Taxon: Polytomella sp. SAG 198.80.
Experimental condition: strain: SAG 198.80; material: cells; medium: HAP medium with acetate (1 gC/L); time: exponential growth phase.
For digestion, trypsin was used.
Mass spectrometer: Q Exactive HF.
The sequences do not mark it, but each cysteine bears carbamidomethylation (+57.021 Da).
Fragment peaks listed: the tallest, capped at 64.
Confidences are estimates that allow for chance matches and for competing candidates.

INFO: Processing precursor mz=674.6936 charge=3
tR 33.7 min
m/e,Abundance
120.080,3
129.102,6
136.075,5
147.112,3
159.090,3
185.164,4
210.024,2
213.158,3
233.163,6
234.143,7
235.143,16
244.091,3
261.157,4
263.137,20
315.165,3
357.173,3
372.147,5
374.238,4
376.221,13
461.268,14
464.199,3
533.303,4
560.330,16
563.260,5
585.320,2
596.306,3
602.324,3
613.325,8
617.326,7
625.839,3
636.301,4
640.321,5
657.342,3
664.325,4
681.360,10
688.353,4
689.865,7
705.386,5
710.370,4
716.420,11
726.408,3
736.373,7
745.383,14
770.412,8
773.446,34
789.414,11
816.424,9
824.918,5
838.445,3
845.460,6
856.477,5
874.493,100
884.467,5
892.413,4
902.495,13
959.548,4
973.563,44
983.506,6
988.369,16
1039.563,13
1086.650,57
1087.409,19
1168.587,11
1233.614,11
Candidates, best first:
1. KQDQIIQEHLQQWLSK 0.99
PTMs: none
Formula: C90H144N26O27
Theoretical neutral mass: 2021.0694 Da
Precursor mass error: -5.2 ppm
Intensity explained: 22%
Bond coverage: 10 of 15
Source protein: C-22 sterol desaturase (PPAR00522_LOCUS12747, A0A7S0V0I1)
Protein positions: 181-196
Measured neutral mass: 2021.059 Da
Order taken from the database: K1-I5, W13-L14
Assignments: b12^2 745.383, y8 1039.563, y7 902.495, y6 789.414, y9 1168.587, b11^2 681.360, b5 613.325, y2 234.143, b12-18^2 736.373, b10^2 617.326, b8 983.506, y1-18 129.102, y11^2 705.386, y10-17^2 640.321, y4 533.303, b6 726.408, y1 147.112, b2-18^2 120.080, W immonium 159.090, b5-17 596.306